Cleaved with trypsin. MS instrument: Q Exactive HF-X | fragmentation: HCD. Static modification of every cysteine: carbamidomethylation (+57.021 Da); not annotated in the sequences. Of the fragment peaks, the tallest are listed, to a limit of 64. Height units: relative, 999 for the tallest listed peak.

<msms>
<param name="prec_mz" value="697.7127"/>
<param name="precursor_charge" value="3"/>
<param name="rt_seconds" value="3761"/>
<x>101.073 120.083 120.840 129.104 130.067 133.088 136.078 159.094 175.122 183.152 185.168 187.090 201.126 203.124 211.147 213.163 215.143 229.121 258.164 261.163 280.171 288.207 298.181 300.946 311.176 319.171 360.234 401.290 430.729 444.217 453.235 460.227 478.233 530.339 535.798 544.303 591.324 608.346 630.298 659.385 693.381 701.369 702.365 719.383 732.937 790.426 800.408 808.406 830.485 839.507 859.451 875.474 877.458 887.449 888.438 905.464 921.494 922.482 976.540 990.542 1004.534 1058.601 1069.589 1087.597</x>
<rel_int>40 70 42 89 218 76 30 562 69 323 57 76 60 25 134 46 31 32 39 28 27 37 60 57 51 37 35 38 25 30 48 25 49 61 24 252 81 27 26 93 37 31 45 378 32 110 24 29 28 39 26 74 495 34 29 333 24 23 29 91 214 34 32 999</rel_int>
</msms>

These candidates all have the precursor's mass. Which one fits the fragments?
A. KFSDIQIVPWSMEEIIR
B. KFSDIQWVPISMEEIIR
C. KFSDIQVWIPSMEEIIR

The answer is B, KFSDIQWVPISMEEIIR. Matched b and y fragment ions: 10 for A, 16 for B and 13 for C.

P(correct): 99%
Annotation: 175.122 y1; 288.207 y2; 401.290 y3; 530.339 y4; 659.385 y5; 790.426 y6; 877.458 y7; 990.542 y8; 1087.597 y9; 544.303 y9^2; 478.233 b4; 591.324 b5; 719.383 b6; 905.464 b7; 453.235 b7^2; 1004.534 b8; 859.451 y7-H2O; 1069.589 y9-H2O; 258.164 b2-H2O; 460.227 b4-H2O; 701.369 b6-H2O; 887.449 b7-H2O; 888.438 b7-NH3; 976.540 a8; 183.152 internal PI-CO; 201.126 internal IS; 211.147 internal PI; 229.121 internal DI; 280.171 internal PIS-H2O; 298.181 internal PIS; 444.217 internal SDIQ; 101.073 Imm-Q; 120.083 Imm-F; 159.094 Imm-W